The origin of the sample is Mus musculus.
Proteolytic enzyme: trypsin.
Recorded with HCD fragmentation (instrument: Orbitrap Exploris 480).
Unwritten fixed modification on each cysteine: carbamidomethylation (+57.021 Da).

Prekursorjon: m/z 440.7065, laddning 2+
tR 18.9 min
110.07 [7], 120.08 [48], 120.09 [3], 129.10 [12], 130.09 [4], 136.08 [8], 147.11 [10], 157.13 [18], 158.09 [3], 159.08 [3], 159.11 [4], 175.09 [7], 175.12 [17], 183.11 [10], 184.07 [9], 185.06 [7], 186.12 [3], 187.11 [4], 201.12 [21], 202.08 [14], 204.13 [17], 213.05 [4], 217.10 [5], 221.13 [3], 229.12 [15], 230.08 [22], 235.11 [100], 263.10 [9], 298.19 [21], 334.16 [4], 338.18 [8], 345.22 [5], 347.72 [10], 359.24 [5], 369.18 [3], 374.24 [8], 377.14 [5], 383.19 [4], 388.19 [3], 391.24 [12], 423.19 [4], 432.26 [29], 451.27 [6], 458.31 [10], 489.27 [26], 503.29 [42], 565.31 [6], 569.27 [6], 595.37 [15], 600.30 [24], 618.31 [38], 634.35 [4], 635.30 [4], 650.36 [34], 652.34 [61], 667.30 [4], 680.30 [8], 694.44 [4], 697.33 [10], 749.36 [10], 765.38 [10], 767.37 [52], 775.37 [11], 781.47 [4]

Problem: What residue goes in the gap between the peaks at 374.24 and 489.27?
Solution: Gap of 115.03 observed, consistent with residue mass 115.03 for aspartate (D).

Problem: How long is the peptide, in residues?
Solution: 8 amino acid residues.

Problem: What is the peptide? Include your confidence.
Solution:
#1 DFEDGIGK (confidence 99%)

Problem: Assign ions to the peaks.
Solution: {"147.11": "y1", "204.13": "y2", "374.24": "y4", "489.27": "y5", "618.31": "y6", "765.38": "y7", "383.19": "y7++", "263.10": "b2", "129.10": "y1-H2O", "130.09": "y1-NH3", "186.12": "y2-H2O", "187.11": "y2-NH3", "600.30": "y6-H2O", "235.11": "a2", "120.08": "imm(F)"}
Probably co-isolated: VSVHVLAR (2+, m/z 440.77): y1 175.12, y3 359.24, y4 458.31, y5 595.37, y6 694.44, y7 781.47